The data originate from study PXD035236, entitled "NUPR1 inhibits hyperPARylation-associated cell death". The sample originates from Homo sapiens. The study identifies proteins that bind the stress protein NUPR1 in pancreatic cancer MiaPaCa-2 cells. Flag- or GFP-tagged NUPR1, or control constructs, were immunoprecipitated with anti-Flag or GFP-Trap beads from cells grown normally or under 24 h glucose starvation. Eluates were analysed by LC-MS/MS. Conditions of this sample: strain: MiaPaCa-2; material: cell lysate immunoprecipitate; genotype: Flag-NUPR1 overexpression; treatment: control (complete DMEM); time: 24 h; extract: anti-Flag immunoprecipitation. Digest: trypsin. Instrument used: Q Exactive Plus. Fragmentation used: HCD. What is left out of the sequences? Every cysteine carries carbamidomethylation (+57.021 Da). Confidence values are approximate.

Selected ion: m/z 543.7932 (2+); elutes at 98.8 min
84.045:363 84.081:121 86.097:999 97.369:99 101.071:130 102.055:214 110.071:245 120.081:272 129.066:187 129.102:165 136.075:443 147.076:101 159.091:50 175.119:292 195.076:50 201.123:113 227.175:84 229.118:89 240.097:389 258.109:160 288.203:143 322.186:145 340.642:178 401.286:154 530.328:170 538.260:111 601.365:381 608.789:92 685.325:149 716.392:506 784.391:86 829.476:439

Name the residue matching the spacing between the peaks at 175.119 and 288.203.
A residue mass of 113.084, that of leucine or isoleucine (L/I), matches the observed gap of 113.084.

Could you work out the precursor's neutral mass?
Neutral mass = 2 × (m/z − 1.00728) = 1085.572 Da.

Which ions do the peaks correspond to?
175.119 → y1
288.203 → y2
401.286 → y3
530.328 → y4
601.365 → y5
716.392 → y6
829.476 → y7
258.109 → b2
240.097 → b2-H2O
102.055 → a1
201.123 → int(LD-CO)
227.175 → int(LL)
229.118 → int(LD)
84.045 → Imm-E-H2O
86.097 → Imm-L/I
101.071 → Imm-Q

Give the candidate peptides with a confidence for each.
EQLDAELLR (confidence 0.99)

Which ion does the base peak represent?
The ion Imm-L/I accounts for m/z 86.097: the immonium ion of leucine or isoleucine.

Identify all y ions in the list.
y1, y2, y3, y4, y5, y6 and y7.

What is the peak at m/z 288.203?
Assignment for m/z 288.203: y2, i.e. the last 2 residues (LR), charge 1+.